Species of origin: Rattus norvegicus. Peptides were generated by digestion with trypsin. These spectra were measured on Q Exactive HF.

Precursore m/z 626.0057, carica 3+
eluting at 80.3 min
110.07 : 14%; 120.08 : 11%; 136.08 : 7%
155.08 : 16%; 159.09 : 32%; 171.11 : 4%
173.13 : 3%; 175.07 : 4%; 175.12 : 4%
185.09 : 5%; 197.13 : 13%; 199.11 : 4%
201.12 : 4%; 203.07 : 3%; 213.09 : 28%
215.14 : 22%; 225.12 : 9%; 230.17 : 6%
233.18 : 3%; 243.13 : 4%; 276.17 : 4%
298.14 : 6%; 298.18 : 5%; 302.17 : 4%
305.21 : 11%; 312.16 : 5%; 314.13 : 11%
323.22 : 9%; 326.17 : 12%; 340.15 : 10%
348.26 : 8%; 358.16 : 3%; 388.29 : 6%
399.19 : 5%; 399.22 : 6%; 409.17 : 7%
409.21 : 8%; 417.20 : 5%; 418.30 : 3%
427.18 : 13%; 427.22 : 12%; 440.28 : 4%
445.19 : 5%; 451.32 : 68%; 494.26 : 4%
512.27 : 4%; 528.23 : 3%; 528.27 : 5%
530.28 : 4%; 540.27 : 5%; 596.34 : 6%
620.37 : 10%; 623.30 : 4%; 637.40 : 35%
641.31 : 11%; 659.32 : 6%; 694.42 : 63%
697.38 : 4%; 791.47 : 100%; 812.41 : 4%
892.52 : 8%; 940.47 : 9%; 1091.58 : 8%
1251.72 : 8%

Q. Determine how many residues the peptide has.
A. 14 residues long.

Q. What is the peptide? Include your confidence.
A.
  ELDSITPDITPGWK(tmtpro) (99%)

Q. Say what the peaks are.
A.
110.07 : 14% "?"; 120.08 : 11% "?"; 136.08 : 7% "?"
155.08 : 16% "int PG"; 159.09 : 32% "immonium W"; 171.11 : 4% "int TP-28"
173.13 : 3% "int SI-28"; 175.07 : 4% "int DS-28"; 175.12 : 4% "?"
185.09 : 5% "int PD-28"; 197.13 : 13% "?"; 199.11 : 4% "int TP"
201.12 : 4% "int SI"; 203.07 : 3% "int DS"; 213.09 : 28% "int PD"
215.14 : 22% "a2"; 225.12 : 9% "b2-18"; 230.17 : 6% "?"
233.18 : 3% "?"; 243.13 : 4% "b2"; 276.17 : 4% "?"
298.14 : 6% "?"; 298.18 : 5% "?"; 302.17 : 4% "int SIT"
305.21 : 11% "tag ion"; 312.16 : 5% "?"; 314.13 : 11% "int TPD"
323.22 : 9% "?"; 326.17 : 12% "int PDI"; 340.15 : 10% "b3-18"
348.26 : 8% "?"; 358.16 : 3% "b3"; 388.29 : 6% "?"
399.19 : 5% "?"; 399.22 : 6% "int SITP"; 409.17 : 7% "?"
409.21 : 8% "?"; 417.20 : 5% "a4"; 418.30 : 3% "?"
427.18 : 13% "b4-18"; 427.22 : 12% "int ITPD"; 440.28 : 4% "?"
445.19 : 5% "b4"; 451.32 : 68% "y1"; 494.26 : 4% "?"
512.27 : 4% "?"; 528.23 : 3% "?"; 528.27 : 5% "?"
530.28 : 4% "?"; 540.27 : 5% "b5-18"; 596.34 : 6% "?"
620.37 : 10% "y2-17"; 623.30 : 4% "?"; 637.40 : 35% "y2"
641.31 : 11% "b6-18"; 659.32 : 6% "b6"; 694.42 : 63% "y3"
697.38 : 4% "?"; 791.47 : 100% "y4"; 812.41 : 4% "?"
892.52 : 8% "y5"; 940.47 : 9% "?"; 1091.58 : 8% "?"
1251.72 : 8% "?"

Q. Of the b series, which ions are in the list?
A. b2, b3, b4 and b6.

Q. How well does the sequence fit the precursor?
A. Theory gives m/z 626.0056; the error is then +0.1 ppm.